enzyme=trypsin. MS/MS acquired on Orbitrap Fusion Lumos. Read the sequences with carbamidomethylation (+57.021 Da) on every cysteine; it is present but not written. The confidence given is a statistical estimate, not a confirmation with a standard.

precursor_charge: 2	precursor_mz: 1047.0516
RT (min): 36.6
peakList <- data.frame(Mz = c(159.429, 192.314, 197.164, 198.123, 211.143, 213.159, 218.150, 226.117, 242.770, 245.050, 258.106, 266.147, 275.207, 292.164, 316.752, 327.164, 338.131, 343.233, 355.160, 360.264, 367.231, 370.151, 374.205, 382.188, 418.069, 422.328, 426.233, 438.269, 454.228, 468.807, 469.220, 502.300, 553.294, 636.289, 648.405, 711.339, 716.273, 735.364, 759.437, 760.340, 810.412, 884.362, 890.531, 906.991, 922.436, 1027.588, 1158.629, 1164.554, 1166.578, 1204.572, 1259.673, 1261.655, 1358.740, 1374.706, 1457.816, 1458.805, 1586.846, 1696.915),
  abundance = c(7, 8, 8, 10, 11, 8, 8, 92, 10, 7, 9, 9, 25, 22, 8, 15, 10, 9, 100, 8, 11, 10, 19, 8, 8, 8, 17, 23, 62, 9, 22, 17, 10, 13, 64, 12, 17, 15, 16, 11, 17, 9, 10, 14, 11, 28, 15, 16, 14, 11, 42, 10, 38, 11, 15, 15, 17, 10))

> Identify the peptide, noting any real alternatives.
[Gln->pyro-Glu]-QAVPQEVVTMHIEPLYKK
Reliability: 0.99

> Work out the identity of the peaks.
y2 = 275.207; internal-PQE = 355.160; internal-TMH = 370.151; internal-PLY = 374.205; internal-MHI = 382.188; y3 = 438.269; internal-VPQE = 454.228; internal-VTMH = 469.220; internal-PLYK = 502.300; internal-PQEVV = 553.294; b6 = 636.289; y5 = 648.405; b7 = 735.364; y6-H2O = 759.437; y7 = 890.531; y8 = 1027.588; y9 = 1158.629; y10 = 1259.673; y11 = 1358.740; y12 = 1457.816; y13 = 1586.846; y14-H2O = 1696.915